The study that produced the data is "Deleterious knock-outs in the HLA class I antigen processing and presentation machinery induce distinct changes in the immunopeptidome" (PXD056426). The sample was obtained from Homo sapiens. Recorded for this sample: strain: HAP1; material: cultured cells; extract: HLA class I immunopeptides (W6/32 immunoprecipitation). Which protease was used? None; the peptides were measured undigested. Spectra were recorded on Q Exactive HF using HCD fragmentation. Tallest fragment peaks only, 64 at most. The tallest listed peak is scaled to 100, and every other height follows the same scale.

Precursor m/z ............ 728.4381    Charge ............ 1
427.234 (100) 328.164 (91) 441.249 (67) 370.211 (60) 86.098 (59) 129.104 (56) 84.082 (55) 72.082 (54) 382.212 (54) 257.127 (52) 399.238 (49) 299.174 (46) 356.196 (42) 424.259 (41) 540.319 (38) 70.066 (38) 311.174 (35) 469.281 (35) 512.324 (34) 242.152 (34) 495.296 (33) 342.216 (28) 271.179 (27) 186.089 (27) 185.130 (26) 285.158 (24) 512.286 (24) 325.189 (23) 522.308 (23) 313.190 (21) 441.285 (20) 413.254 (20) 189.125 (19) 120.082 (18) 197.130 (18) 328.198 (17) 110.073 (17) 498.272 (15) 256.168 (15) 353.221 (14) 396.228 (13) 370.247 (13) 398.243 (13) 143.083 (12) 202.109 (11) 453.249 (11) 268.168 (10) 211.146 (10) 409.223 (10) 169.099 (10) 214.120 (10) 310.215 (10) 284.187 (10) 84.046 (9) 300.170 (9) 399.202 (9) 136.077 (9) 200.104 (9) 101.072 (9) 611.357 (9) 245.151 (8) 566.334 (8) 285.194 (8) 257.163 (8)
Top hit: AAVGGALAV, low, 50%; alternatively LAGGVAAAV, low, 45%
Another sequence also explains some of the peaks.
Matched peaks, assuming the first:
ion	m/z
imm(V)	72.082
imm(L/I)	86.098
b2	143.083
int(GGA)	186.089
y2	189.125
int(VGG)	214.120
b3	242.152
int(ALA)	256.168
a4	271.179
int(AVGG)	285.158
b4	299.174
int(GALA)	313.190
a5	328.198
b5	356.196
a6	399.238
b6-18	409.223
b6	427.234
a7	512.324
b7-18	522.308
b7	540.319
b8	611.357